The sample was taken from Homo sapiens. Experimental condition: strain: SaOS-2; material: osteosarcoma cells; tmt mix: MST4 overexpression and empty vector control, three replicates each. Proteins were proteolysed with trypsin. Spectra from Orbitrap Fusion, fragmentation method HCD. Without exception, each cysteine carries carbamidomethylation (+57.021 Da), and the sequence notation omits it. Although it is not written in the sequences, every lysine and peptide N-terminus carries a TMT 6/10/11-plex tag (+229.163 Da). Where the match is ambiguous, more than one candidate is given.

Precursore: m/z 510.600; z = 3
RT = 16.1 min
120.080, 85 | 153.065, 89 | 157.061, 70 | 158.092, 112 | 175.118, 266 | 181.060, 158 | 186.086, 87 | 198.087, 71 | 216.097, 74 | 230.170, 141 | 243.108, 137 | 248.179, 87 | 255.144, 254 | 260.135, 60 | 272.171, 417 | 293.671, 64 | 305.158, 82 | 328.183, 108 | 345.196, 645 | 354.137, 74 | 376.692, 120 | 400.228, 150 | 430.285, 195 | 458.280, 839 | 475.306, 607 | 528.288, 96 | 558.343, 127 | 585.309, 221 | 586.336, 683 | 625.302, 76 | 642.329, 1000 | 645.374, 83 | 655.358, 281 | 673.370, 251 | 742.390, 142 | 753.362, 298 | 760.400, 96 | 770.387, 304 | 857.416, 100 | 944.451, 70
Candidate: DLQSSQGGQQPR
Est. probability: 99%
Modified residues: only the fixed ones; Chemical formula: C59[13C]4H105N20[15N]O23; Order not fixed by the main ion series: none
Explained peaks:
158.092 → y1-17
175.118 → y1
186.086 → internal-QG
198.087 → internal-QS-18
216.097 → internal-QS
230.170 → tag ion
243.108 → internal-QGG
255.144 → y2-17
272.171 → y2
345.196 → b1
400.228 → y3
430.285 → a2
458.280 → b2
528.288 → y4
558.343 → a3
585.309 → y5
586.336 → b3
625.302 → y6-17
642.329 → y6
645.374 → a4
655.358 → b4-18
673.370 → b4
742.390 → b5-18
753.362 → y7-17
760.400 → b5
770.387 → y7
857.416 → y8
944.451 → y9